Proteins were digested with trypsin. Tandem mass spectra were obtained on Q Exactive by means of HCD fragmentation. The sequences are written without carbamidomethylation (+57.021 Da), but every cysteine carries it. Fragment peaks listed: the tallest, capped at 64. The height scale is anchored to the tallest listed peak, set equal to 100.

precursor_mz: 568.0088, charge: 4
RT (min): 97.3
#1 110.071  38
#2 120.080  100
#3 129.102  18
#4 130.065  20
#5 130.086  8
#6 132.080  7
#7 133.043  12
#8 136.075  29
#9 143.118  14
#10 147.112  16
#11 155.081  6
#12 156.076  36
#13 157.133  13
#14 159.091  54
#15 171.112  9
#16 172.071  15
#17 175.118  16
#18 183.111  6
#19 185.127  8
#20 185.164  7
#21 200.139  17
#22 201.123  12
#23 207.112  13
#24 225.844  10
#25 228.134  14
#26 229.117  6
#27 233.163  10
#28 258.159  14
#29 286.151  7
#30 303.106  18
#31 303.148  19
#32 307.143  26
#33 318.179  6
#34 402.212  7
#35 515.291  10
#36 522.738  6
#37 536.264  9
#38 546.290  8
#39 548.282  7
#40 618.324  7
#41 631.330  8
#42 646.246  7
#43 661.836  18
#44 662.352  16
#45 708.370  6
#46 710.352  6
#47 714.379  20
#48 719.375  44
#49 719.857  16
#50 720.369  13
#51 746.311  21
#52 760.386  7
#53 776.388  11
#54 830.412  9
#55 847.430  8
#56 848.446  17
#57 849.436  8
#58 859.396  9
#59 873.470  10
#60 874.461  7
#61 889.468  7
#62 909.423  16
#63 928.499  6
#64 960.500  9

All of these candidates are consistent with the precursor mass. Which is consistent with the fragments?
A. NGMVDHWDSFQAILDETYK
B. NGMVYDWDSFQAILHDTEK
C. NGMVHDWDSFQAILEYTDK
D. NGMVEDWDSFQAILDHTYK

It's D: NGMVEDWDSFQAILDHTYK.

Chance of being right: 99%
What each peak is:
110.071: imm. H
120.080: imm. F
129.102: y1-H2O
130.086: y1-NH3
136.075: imm. Y
147.112: y1
159.091: imm. W
172.071: b2
303.106: b3
536.264: y9-NH3++
548.282: y4
618.324: y10++
646.246: b6
661.836: y11++
710.352: y12-H2O++
776.388: y6
889.468: y7
960.500: y8